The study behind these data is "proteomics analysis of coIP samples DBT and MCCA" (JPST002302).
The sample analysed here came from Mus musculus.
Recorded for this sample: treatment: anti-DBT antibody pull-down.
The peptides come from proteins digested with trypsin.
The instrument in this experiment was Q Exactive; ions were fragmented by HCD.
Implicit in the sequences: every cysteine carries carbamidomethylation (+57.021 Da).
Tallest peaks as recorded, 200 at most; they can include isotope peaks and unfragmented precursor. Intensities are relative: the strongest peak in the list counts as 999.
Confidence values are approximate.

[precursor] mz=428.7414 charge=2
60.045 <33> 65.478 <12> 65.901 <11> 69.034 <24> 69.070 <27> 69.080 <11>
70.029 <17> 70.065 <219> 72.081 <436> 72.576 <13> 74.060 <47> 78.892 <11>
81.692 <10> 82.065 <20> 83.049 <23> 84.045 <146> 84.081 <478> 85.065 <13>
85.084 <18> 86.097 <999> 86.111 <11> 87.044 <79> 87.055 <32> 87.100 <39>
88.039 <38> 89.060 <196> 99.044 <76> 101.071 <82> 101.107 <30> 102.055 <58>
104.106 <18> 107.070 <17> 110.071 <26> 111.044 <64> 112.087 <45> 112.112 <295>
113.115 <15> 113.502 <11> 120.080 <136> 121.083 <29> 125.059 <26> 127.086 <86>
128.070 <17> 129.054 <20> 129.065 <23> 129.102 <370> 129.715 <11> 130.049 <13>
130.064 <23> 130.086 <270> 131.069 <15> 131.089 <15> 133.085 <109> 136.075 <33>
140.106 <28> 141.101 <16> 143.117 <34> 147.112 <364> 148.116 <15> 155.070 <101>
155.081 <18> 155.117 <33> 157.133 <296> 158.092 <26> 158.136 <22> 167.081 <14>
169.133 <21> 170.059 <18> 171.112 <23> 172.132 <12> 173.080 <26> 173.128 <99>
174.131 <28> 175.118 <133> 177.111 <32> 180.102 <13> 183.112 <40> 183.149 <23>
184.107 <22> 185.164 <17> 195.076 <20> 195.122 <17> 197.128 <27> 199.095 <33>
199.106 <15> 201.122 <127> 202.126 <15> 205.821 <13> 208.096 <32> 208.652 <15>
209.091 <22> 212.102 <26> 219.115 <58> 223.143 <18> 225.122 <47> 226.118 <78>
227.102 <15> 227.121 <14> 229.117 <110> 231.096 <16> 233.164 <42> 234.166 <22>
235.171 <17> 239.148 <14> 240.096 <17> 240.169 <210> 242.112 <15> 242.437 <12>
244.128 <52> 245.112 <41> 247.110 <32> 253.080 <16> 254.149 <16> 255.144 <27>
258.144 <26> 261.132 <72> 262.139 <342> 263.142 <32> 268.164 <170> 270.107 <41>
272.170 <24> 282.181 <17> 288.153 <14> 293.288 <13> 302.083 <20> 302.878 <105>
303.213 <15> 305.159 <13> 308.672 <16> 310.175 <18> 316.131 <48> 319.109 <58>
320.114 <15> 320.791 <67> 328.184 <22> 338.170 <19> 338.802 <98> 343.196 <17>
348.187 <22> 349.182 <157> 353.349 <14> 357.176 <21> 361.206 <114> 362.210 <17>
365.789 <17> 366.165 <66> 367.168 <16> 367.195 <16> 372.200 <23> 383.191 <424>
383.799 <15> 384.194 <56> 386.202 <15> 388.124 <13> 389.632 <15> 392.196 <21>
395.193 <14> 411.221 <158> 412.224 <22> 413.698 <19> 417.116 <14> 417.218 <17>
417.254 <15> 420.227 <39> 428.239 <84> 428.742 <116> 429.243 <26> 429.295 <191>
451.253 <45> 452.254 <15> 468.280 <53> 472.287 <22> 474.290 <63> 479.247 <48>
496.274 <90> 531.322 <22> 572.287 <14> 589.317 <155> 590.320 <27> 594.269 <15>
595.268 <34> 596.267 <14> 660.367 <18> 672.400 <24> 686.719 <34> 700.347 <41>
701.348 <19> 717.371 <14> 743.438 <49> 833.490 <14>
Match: (+26)-LQDLVDK
Probability: 90%
PTMs: an acetaldehyde adduct on the N-terminus | Calculated monoisotopic mass: 855.4702 Da | Cleavages seen: 6 of 6 | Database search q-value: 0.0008 | Neutral mass: 855.468 Da | Order taken from the database: none
Annotation: 72.081 V immonium; 84.045 Q-NH3 immonium; 84.081 K-NH3 immonium; 85.084 K-NH3 immonium M+1; 86.097 L/I immonium; 88.039 D immonium; 101.071 Q immonium; 101.107 K immonium; 112.112 a1; 113.115 a1 M+1; 129.102 y1-H2O; 130.086 y1-NH3; 131.089 y1-NH3 M+1; 140.106 b1; 147.112 y1; 148.116 y1 M+1; 201.122 int. DL-CO; 202.126 int. DL-CO M+1; 229.117 int. DL; 240.169 a2; 244.128 y2-H2O; 245.112 y2-NH3; 262.139 y2; 263.142 y2 M+1; 268.164 b2; 328.184 int. DLV; 343.196 y3-H2O; 357.176 int. QDL; 361.206 y3; 362.210 y3 M+1; 366.165 b3-NH3; 367.168 b3-NH3 M+1; 383.191 b3; 384.194 b3 M+1; 420.227 precursor-NH3(2+); 428.742 precursor(2+); 429.243 precursor(2+) M+1; 468.280 a4; 474.290 y4; 479.247 b4-NH3; 496.274 b4; 572.287 y5-NH3; 589.317 y5; 590.320 y5 M+1; 700.347 y6-NH3; 701.348 y6-NH3 M+1; 717.371 y6